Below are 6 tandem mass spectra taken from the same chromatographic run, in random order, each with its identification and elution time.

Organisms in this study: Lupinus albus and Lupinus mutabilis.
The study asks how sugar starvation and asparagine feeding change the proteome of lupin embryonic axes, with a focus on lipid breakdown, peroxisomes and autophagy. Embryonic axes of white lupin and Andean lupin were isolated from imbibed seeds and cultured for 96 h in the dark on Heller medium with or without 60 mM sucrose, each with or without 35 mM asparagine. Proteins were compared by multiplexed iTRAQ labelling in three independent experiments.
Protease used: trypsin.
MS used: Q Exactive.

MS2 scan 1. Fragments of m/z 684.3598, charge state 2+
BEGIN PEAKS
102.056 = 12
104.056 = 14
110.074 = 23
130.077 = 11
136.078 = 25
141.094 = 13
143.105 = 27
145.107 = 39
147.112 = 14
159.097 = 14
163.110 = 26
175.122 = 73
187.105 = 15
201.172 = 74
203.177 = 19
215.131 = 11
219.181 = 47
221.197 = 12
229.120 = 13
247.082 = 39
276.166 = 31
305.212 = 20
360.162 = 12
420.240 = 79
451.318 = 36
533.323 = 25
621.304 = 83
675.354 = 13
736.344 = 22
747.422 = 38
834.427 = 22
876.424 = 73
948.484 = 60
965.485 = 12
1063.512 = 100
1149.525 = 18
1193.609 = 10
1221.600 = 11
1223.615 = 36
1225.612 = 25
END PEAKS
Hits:
* [+304.2054]-DLVDSMVER (very high)
Matched peaks: E immonium at 102.056 | M immonium at 104.056 | y1 at 175.122 | tag ion at 305.212 | y6-NH3^2 at 360.162 | b1 at 420.240 | b2 at 533.323 | y5 at 621.304 | precursor-H2O^2 at 675.354 | y6 at 736.344 | b4 at 747.422 | y8 at 948.484 | b6 at 965.485 | b8 at 1193.609
RT: 74.5 min

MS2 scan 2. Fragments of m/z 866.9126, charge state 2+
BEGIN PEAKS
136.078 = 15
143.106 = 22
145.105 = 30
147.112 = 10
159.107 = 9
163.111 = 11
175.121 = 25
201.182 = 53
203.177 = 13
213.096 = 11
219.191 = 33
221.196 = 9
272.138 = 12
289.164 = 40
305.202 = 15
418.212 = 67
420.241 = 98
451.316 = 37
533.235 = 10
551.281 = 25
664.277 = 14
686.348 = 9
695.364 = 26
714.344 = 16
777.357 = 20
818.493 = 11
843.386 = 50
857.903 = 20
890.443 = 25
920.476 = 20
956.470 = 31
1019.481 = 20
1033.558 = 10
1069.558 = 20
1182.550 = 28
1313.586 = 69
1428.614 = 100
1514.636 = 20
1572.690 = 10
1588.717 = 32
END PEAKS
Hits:
* [+304.2054]-DMYEILMDENR (very high)
Matched peaks: Y immonium at 136.078 | y1 at 175.121 | y2-NH3 at 272.138 | y2 at 289.164 | y3 at 418.212 | b1 at 420.241 | y4 at 533.235 | b2 at 551.281 | y5 at 664.277 | a3 at 686.348 | b3 at 714.344 | y6 at 777.357 | b4 at 843.386 | precursor-H2O^2 at 857.903 | y7 at 890.443 | b5 at 956.470 | y8 at 1019.481 | b6 at 1069.558 | y9 at 1182.550 | y10 at 1313.586
RT: 105.3 min

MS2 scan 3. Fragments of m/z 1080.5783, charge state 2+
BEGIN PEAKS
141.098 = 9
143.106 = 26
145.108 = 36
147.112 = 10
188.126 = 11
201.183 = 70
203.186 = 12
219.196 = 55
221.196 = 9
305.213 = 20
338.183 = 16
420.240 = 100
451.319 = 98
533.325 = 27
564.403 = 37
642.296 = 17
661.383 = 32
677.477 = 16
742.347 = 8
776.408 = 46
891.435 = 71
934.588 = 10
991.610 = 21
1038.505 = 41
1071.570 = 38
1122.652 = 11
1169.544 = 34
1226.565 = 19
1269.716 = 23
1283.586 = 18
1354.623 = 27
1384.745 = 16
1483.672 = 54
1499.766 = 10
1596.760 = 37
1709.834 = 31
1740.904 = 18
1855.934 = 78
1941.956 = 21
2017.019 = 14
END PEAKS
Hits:
* [+304.2054]-DLQDDFMGGAEIIK[+304.2054] (very high)
Matched peaks: tag ion at 305.213 | b1 at 420.240 | y1 at 451.319 | b2 at 533.325 | y2 at 564.403 | b3 at 661.383 | b4 at 776.408 | b5 at 891.435 | y6 at 934.588 | y7 at 991.610 | b6 at 1038.505 | precursor-H2O^2 at 1071.570 | y8 at 1122.652 | b7 at 1169.544 | b8 at 1226.565 | y9 at 1269.716 | b9 at 1283.586 | b10 at 1354.623 | y10 at 1384.745 | b11 at 1483.672 | y11 at 1499.766 | b12 at 1596.760 | b13 at 1709.834 | y13 at 1740.904
RT: 111.0 min

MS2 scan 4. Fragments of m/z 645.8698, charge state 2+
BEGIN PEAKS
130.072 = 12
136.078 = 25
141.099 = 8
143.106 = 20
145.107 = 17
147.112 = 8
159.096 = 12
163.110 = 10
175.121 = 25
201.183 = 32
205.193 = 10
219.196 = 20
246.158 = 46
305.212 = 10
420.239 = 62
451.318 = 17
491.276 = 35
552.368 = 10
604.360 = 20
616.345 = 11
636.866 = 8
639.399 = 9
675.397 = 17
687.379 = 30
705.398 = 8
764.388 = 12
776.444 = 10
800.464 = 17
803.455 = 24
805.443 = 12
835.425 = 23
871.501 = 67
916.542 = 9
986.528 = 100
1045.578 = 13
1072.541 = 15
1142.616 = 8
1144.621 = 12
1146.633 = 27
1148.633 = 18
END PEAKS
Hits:
* [+304.2054]-DAIAAGIEAR (very high)
Matched peaks: y1 at 175.121 | y2 at 246.158 | tag ion at 305.212 | b1 at 420.239 | b2 at 491.276 | b3 at 604.360 | y6 at 616.345 | precursor-H2O^2 at 636.866 | b4 at 675.397 | y7 at 687.379 | y8 at 800.464 | b6 at 803.455 | y9 at 871.501 | b7 at 916.542 | b8 at 1045.578
RT: 51.1 min

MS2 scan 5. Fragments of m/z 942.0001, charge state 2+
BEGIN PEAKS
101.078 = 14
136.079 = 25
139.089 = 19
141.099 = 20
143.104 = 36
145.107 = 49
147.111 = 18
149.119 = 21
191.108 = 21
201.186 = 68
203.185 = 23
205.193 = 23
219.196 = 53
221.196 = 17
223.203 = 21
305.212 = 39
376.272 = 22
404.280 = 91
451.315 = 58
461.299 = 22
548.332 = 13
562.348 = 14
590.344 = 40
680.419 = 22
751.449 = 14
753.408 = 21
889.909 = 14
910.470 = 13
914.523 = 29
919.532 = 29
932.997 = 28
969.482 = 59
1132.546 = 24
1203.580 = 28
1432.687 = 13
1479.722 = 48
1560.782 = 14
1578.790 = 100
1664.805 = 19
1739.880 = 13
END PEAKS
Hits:
* [+304.2054]-VGEYTDYATQK[+304.2054] (very high)
Matched peaks: tag ion at 305.212 | b1 at 404.280 | y1 at 451.315 | b2 at 461.299 | a3 at 562.348 | b3 at 590.344 | y3 at 680.419 | b4 at 753.408 | y5 at 914.523 | precursor-H2O^2 at 932.997 | b6 at 969.482 | b7 at 1132.546 | b8 at 1203.580 | b10 at 1432.687 | y10 at 1479.722
RT: 63.5 min

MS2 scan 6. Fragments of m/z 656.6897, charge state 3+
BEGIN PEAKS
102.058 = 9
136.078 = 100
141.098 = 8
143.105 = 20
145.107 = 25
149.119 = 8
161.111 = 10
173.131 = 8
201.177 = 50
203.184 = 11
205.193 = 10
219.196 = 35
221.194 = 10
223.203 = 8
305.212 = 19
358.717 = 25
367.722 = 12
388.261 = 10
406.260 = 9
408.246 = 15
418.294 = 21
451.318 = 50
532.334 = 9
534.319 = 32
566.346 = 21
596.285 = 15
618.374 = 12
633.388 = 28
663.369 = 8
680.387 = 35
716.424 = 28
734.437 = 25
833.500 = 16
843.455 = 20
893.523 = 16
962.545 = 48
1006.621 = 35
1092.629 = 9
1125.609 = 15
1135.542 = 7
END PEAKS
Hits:
* [+304.2054]-TQVTVEYYNDK[+304.2054] (very high)
Matched peaks: Y immonium at 136.078 | tag ion at 305.212 | b1 at 406.260 | y1 at 451.318 | b2 at 534.319 | y2 at 566.346 | b3 at 633.388 | y3-NH3 at 663.369 | y3 at 680.387 | b4-H2O at 716.424 | b4 at 734.437 | b5 at 833.500 | y4 at 843.455 | b6 at 962.545 | b7 at 1125.609
RT: 59.6 min